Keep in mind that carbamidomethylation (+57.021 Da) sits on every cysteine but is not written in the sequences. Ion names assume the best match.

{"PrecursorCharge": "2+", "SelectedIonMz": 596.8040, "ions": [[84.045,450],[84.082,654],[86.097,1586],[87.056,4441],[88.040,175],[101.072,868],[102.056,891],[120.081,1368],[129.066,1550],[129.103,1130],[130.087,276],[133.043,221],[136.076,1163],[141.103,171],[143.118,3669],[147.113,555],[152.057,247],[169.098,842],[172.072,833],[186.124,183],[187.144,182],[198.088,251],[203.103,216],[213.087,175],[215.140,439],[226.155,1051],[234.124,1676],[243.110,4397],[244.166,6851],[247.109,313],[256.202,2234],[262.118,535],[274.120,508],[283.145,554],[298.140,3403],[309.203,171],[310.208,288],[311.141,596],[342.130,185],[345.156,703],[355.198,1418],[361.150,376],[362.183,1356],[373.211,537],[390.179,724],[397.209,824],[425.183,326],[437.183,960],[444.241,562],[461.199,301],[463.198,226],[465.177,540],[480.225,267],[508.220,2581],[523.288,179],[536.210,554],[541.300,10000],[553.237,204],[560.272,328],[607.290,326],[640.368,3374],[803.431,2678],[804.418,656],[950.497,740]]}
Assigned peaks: 147.113 y1 +K, 244.166 y2 +P, 373.211 y3 +E, 541.300 y5 +PA, 640.368 y6 +V, 803.431 y7 +Y, 950.497 y8 +F, 129.066 b2 +AG, 243.110 b3 +N, 390.179 b4 +F, 553.237 b5 +Y, 129.103 y1-H2O, 130.087 y1-NH3, 226.155 y2-H2O, 355.198 y3-H2O, 523.288 y5-H2O, 536.210 b5-NH3, 101.072 a2, 362.183 a4, 141.103 internal-PA-CO, 169.098 internal-PA, 172.072 internal-GN, 234.124 internal-NF-CO, 262.118 internal-NF, 283.145 internal-FY-CO, 298.140 internal-PAE, 311.141 internal-FY, 397.209 internal-VPAE, 425.183 internal-NFY, 84.045 imm(E-H2O), 84.082 imm(K-NH3), 87.056 imm(N), 102.056 imm(E), 120.081 imm(F), 136.076 imm(Y)
Top candidate: AGNFYVPAEPK
Match probability: 99%
Also possible: n/a
PTMs: none
Monoisotopic mass: 1191.5924 Da
Explained intensity: 75%
Bonds covered: 8 of 10
Measured neutral mass: 1191.593 Da
Order taken from the database: A1-G2, P7-A8

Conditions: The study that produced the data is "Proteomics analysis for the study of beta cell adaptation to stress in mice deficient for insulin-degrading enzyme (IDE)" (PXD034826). Source organism: Mus musculus. Islets (~100 per mouse) lysed in RIPA, ethanol-precipitated, reduced/alkylated (TCEP/CAA), trypsin digested; nanoLC on 50 cm C18 column, 180 min gradient, Q Exactive Plus, top-10 data-dependent HCD, triplicate injections. Sample conditions: strain: NOD; material: pancreatic islets. Digest: trypsin. Processing: isotope clusters collapsed and converted to charge 1; other peaks left as measured.